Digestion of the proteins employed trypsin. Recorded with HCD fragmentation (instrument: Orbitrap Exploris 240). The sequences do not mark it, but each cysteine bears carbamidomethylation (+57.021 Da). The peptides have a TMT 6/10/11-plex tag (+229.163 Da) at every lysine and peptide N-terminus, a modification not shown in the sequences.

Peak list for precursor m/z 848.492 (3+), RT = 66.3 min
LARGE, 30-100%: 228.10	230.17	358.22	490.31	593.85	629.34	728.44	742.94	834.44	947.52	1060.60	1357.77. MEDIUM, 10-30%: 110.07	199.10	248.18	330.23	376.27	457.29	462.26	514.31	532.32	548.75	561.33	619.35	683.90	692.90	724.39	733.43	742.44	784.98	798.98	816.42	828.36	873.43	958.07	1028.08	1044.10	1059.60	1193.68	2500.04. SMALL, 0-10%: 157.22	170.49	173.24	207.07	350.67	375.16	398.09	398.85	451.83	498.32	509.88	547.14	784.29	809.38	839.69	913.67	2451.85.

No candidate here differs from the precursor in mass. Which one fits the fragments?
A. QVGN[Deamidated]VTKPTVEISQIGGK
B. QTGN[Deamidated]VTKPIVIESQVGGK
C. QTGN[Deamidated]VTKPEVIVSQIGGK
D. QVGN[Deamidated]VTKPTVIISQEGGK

It is D, QVGN[Deamidated]VTKPTVIISQEGGK.

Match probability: 0.99
Ions assigned: 199.10 is int. PT, 230.17 is tag ion, 330.23 is a1, 358.22 is b1, 376.27 is y1, 457.29 is b2, 490.31 is y3, 514.31 is b3, 593.85 is b7²⁺, 619.35 is y4, 629.34 is b4, 683.90 is b9-H2O²⁺, 692.90 is b9²⁺, 733.43 is b10-H2O²⁺, 742.44 is b10²⁺, 798.98 is b11²⁺, 816.42 is y6-H2O, 834.44 is y6, 947.52 is y7, 958.07 is y14²⁺, 1044.10 is y16²⁺, 1060.60 is y8, 1357.77 is y11